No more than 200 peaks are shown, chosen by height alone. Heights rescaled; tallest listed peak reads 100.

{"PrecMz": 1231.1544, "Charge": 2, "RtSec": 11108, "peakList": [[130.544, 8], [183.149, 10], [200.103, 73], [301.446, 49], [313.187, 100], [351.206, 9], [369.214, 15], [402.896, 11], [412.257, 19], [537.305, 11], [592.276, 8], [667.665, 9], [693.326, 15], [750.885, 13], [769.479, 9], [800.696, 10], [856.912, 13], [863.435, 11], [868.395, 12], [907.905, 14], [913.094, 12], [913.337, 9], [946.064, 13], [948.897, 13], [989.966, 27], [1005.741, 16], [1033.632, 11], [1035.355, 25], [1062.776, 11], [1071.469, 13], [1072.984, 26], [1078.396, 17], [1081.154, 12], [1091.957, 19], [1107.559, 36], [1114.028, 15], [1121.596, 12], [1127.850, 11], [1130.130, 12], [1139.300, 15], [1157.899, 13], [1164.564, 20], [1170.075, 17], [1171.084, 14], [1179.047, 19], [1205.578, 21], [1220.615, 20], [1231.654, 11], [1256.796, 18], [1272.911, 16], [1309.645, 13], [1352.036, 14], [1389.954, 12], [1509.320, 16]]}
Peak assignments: 200.103 -> b2, 313.187 -> b3, 369.214 -> int PLSA, 412.257 -> b4, 592.276 -> y5, 693.326 -> y6, 863.435 -> y8, 1309.645 -> y12
Sequences that fit:
1. AQLVPLSASVSVEFAVAVTDC[Carbamidomethyl]VAK - 90%
Mods: carbamidomethylation on C21; Calculated mass: 2460.2934 Da; Backbone bonds with an ion: 7 of 23; Order taken from the database: A1-Q2, P5-V12, E13-V16, A17-V18, D20-K24

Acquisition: Sample source (organism): Sus scrofa domesticus. Digestion of the proteins employed trypsin. The spectra come from Q Exactive HF, and fragmentation was by HCD.